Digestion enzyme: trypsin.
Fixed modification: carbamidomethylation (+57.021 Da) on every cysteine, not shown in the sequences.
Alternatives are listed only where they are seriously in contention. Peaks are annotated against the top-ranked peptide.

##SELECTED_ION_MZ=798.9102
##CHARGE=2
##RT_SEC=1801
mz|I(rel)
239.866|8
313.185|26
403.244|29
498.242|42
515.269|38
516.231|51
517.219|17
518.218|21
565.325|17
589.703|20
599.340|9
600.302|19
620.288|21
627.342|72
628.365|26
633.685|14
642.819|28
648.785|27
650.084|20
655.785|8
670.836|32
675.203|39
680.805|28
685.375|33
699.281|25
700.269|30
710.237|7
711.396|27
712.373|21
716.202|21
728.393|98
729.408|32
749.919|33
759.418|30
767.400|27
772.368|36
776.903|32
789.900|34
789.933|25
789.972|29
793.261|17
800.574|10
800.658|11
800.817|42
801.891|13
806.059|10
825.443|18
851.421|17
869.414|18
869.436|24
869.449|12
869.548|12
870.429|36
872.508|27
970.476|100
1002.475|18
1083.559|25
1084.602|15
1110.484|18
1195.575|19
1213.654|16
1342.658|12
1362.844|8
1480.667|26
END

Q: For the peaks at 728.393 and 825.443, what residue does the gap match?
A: Gap: 97.050 | Match: proline (P) | Residue mass: 97.053

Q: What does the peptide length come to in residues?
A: Peptide length = 13 residues.

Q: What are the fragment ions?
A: [(517.219, "y3"), (772.368, "y6"), (869.436, "y7"), (970.476, "y8"), (1083.559, "y9"), (670.836, "y11^2"), (627.342, "b5"), (728.393, "b6"), (825.443, "b7"), (749.919, "precursor-H3PO4^2"), (789.900, "precursor-H2O^2")]

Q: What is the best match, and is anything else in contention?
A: KQEQLTPGVVY(ph)VR (confident, 99%)

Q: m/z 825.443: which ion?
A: Ion b7 is the peak at m/z 825.443: the first 7 residues (KQEQLTP), charge 1+.

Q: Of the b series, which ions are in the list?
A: b5, b6 and b7.

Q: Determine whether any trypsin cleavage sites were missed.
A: It contains 1, located after K1.